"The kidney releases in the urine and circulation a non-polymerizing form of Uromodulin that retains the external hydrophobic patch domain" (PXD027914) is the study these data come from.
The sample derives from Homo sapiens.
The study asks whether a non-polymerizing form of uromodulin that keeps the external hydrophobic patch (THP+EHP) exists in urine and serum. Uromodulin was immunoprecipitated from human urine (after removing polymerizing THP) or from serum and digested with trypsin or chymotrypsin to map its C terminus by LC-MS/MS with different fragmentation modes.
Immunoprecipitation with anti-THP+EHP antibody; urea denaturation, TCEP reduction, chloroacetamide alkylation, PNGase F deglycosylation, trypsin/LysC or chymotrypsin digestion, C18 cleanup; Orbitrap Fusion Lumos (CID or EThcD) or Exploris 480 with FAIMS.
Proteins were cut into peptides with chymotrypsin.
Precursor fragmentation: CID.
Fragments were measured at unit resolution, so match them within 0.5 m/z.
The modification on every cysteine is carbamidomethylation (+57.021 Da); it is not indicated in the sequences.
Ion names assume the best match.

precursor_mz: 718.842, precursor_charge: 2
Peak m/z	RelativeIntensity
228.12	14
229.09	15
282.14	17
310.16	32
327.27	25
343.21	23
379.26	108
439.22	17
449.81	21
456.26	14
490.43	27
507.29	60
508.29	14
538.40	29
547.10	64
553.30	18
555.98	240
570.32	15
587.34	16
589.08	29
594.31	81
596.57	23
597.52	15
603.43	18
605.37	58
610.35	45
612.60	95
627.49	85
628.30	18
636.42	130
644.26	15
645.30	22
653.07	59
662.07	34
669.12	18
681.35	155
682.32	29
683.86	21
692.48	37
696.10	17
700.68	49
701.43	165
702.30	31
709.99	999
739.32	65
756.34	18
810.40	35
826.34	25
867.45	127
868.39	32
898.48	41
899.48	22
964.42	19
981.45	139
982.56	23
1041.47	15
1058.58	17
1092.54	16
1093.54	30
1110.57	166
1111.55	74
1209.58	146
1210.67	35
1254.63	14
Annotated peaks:
b2	228.12
b3-NH3	310.16
b3	327.27
y3	379.26
b4-NH3	439.22
b4	456.26
y4	507.29
y4 13C	508.29
b5-NH3	553.30
y10++	555.98
b5	570.32
y5	594.31
y11++	605.37
b6-NH3	610.35
b12-H2O++ or b6	627.49
b12++	636.42
y6	681.35
y6 13C	682.32
prec-H2O++	709.99
b7-NH3	739.32
b7	756.34
y7	810.40
b8-NH3	826.34
y8	867.45
y8 13C	868.39
y9	981.45
y9 13C	982.56
y10-H2O	1092.54
y10-NH3	1093.54
y10	1110.57
y10 13C	1111.55
y11	1209.58
y11 13C	1210.67
Likeliest peptide: QVVENGESSQGRF
Match confidence: 99%
Runners-up: none found
Modified residues: none
Formula: C59H93N19O23
Calculated mass: 1435.6692 Da
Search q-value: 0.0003
Source protein: Uromodulin (UMOD, P07911)
Position in protein: 536-548
Protein's organism: Homo sapiens
Peptide ends: one end was not made by the enzyme
Order not shown by the fragments: Q1-V2, G11-R12